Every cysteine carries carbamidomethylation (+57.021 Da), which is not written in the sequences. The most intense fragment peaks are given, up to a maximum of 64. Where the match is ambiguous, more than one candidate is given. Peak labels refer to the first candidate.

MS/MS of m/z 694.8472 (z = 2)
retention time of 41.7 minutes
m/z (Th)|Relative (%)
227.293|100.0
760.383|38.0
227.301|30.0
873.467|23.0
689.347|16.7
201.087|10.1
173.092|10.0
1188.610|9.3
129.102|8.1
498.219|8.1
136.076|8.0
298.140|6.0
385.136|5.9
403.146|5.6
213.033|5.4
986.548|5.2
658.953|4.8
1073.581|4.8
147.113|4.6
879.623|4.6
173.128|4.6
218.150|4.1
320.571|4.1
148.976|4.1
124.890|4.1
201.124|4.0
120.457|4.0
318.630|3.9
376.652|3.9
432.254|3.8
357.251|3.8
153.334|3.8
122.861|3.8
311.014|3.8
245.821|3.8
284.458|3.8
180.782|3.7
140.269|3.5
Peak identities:
y_1+ +K 147.113
y_2+ +A 218.150
y_7+ 689.347
y_8+ +A 760.383
y_9+ +L 873.467
y_10+ +L 986.548
y_11+ +S 1073.581
y_12+ +D 1188.610
b_2+ +AE 201.087
b_4+ +DS 403.146
y_1-H2O+ 129.102
y_2-NH3+ 201.124
b_4-H2O+ 385.136
b_5-H2O+ 498.219
a_2+ 173.092
Possible identities:
1. AEDSLLAAEEAAAK (99%)
Modified residues: none | Formula: C58H97N15O24 | Species: Homo sapiens | Neutral mass: 1387.680 Da | Order not shown by the fragments: A1-E2, A8-A12

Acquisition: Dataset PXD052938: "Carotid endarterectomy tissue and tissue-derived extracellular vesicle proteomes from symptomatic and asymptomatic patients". Organism: Homo sapiens. The sample was digested using trypsin. The fragmentation method was HCD, and the measurements were made on Orbitrap Exploris 480.